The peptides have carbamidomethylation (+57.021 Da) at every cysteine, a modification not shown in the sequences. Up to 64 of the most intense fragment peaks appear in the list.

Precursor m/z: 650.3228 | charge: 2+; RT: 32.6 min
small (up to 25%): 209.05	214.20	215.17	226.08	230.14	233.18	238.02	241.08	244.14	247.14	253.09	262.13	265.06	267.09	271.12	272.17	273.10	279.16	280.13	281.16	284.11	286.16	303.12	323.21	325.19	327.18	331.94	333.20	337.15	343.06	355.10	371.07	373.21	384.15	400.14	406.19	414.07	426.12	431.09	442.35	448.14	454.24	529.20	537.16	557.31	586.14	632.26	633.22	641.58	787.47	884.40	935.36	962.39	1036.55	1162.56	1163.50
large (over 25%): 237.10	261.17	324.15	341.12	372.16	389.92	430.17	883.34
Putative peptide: GGNGMPSGLVPADK (good)
PTMs: none | Mass error: +1.7 ppm | Intensity explained: 26% | Backbone bonds with an ion: 5 of 13 | Source protein: Cytochrome c-550 (cccA, P24469) | Position in protein: 95-108 | Protein's organism: Bacillus subtilis
Labelled peaks:
- y3, 333.20
- y4, 430.17
- y5, 529.20
- y9, 883.34
- y9++, 442.35
- b4, 286.16
- y2-H2O, 244.14
- b5-NH3, 400.14
- precursor-H2O++, 641.58
- y4 isotope, 431.09
- y9 isotope, 884.40

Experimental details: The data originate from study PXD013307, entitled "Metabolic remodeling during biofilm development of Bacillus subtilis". The sample is from Bacillus subtilis subsp. subtilis NCIB 3610 = ATCC 6051 = DSM 10. Proteins were digested with trypsin. Fragmentation mode: HCD. Fragment masses are of low resolution, good to about 0.5 m/z.